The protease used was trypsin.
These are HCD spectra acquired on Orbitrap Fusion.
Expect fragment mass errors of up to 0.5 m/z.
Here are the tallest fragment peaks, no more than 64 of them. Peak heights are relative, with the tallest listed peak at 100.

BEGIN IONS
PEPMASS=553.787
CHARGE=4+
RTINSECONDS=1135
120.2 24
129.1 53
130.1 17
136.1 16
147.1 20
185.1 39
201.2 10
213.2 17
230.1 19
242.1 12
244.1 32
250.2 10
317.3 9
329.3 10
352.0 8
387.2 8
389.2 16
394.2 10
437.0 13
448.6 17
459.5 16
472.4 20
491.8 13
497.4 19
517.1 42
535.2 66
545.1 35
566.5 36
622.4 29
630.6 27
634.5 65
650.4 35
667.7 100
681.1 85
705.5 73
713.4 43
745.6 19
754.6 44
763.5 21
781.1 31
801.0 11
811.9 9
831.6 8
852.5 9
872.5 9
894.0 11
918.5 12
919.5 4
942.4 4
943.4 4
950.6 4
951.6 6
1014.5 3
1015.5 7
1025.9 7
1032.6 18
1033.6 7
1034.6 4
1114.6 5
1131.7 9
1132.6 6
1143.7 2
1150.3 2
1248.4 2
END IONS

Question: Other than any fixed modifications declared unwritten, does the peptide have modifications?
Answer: No, none.

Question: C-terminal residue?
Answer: The residue is lysine (K).

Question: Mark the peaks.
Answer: 681.1 -> y13(2+), 705.5 -> b7, 535.2 -> b5, 634.5 -> b6, 129.1 -> y1-H2O, 754.6 -> y14(2+), 517.1 -> y10(2+), 566.5 -> y11(2+), 630.6 -> y12(2+), 120.2 -> F immonium, 147.1 -> y1, 745.6 -> y14-H2O(2+), 230.1 -> b2, 1032.6 -> y10, 213.2 -> b2-NH3, 459.5 -> y5, 918.5 -> y9, 201.2 -> y2-NH3, 1131.7 -> y11, 852.5 -> b8, 352.0 -> y7(2+), 831.6 -> y8, 1015.5 -> y10-NH3, 1132.6 -> y11 iso1, 1114.6 -> y11-NH3, 919.5 -> y9 iso1, 1014.5 -> y10-H2O

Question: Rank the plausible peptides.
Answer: KTCTTVAFTQVNSEDKGALAK
Posterior probability: 0.99
Next best: none found

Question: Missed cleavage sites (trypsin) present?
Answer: 2, after K1 and K16.